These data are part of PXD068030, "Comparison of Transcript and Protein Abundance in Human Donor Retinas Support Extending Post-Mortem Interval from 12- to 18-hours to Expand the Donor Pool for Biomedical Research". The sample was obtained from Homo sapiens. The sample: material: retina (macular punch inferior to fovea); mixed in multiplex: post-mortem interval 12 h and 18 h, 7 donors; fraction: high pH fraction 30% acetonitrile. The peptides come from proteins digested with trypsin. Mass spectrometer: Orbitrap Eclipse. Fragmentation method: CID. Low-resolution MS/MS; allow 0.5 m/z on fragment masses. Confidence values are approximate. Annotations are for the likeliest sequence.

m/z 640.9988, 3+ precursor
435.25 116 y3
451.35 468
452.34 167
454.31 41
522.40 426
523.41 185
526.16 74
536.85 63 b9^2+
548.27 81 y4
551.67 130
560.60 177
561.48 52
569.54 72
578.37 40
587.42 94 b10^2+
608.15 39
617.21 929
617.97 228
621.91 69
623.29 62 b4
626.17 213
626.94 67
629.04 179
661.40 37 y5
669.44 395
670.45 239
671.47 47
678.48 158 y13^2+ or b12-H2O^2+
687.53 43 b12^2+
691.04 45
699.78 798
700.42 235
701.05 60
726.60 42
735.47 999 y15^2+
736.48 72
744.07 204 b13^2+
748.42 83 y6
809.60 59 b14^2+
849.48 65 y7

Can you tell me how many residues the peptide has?
It contains 16 residues.

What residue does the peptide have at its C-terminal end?
Arginine, symbol R.

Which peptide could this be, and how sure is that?
- (+304.21)-FGGGTGSGFTSLLMER (0.99)